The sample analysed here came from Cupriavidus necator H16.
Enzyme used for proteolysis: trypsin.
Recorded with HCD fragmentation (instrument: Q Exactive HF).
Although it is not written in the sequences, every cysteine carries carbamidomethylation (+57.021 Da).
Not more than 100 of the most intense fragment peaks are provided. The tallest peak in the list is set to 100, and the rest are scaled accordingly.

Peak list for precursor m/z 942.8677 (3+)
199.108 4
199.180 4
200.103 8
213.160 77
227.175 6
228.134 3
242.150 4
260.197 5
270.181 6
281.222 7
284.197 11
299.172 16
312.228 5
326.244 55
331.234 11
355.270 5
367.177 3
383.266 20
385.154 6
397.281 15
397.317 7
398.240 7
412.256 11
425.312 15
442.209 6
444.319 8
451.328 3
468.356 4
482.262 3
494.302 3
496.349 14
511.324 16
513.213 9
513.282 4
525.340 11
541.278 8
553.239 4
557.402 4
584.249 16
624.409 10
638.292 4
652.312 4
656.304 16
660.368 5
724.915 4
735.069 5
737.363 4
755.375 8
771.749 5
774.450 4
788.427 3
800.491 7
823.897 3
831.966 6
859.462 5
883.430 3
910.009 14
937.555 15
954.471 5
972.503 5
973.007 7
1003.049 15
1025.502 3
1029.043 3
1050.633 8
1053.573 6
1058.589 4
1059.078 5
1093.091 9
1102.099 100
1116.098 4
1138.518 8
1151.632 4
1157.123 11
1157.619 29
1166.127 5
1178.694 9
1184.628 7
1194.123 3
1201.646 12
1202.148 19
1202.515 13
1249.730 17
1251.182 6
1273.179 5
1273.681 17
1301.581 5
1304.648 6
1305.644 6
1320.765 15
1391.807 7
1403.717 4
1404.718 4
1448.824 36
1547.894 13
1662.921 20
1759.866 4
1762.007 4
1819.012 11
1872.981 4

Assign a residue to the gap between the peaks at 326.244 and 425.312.
Gap: 99.068 | Match: valine (V) | Residue mass: 99.068

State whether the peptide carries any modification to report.
The answer is no.

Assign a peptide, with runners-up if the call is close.
VLIVAQPTWGVDVGAAAQIHNEILALK
Assignment confidence: 0.99

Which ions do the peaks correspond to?
int PT 199.108, int LI-CO 199.180, int AQ 200.103, b2 213.160, int LI 227.175, int VGA 228.134, int QI 242.150, y2 260.197, int IVA 284.197, int VAQ 299.172, b3 326.244, y3 331.234, int LIVA 397.281, a4 397.317, int IVAQ 412.256, b4 425.312, int PTWG 442.209, y4 444.319, a5 468.356, b5 496.349, int PTWGV 541.278, y5 557.402, b6 624.409, int PTWGVD 656.304, y14^2 724.915, y15^2 774.450, y7 800.491, y16^2 831.966, y18^2 910.009, y8 937.555, y19^2 1003.049, y9 1050.633, y20^2 1053.573, y21-H2O^2 1093.091, y21^2 1102.099, y22-H2O^2 1157.123, y22-NH3^2 1157.619, y22^2 1166.127, y10 1178.694, y23^2 1201.646, y23^2 13C 1202.148, y11 1249.730, y24^2 1251.182, y12 1320.765, y13 1391.807, y14 1448.824, y15 1547.894, y16 1662.921, y18 1819.012

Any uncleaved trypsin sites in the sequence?
Zero missed sites.

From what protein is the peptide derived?
ABC transporter ATP-binding protein (H16_A0938, Q0KD37), residues 424 to 450.

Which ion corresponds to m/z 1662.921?
m/z 1662.921 is labelled y16, which refers to the last 16 residues (DVGAAAQIHNEILALK), charge 1+.